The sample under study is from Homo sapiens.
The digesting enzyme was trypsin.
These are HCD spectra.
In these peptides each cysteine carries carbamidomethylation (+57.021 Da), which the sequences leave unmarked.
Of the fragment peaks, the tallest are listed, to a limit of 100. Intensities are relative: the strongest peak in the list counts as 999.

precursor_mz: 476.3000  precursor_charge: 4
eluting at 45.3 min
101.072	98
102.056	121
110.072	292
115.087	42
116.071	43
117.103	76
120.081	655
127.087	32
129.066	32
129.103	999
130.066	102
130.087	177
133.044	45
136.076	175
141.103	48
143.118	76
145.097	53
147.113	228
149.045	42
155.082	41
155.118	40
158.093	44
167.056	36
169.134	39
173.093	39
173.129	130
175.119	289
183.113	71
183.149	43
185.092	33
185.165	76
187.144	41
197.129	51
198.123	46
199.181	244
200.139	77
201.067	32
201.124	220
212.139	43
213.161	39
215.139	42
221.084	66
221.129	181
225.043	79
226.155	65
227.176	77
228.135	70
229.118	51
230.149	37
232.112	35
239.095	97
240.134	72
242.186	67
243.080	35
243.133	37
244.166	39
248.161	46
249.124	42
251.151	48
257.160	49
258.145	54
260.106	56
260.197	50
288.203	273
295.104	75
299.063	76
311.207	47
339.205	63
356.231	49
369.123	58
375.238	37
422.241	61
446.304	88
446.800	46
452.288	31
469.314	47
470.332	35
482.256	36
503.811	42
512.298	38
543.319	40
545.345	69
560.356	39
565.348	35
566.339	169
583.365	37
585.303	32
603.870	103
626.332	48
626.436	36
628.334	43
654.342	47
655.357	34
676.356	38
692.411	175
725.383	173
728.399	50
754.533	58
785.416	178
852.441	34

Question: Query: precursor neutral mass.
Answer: Using (m/z − 1.00728) × 4, the mass is 1901.171 Da.

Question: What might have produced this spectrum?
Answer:
1) KLNINISLDHKRPLIK - 90%

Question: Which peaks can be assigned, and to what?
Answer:
y1 147.113
y2 260.197
y3++ 187.144
y4 470.332
y5 626.436
y6 754.533
y8++ 503.811
y9++ 560.356
y10++ 603.870
b2 242.186
b3 356.231
b4 469.314
y1-H2O 129.103
y1-NH3 130.087
b3-NH3 339.205
b4-NH3 452.288
b4-H2O++ 226.155
b5-H2O 565.348
imm(H) 110.072

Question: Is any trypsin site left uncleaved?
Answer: 2 in total, after K1 and K11.

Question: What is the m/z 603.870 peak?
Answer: For m/z 603.870, the assignment is y10++: the last 10 residues (SLDHKRPLIK), charge 2+.

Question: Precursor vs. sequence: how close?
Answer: Taking 476.2966 as the calculated m/z, the error equals +7.1 ppm.

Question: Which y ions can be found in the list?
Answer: y1, y2, y3, y4, y5, y6, y8, y9 and y10.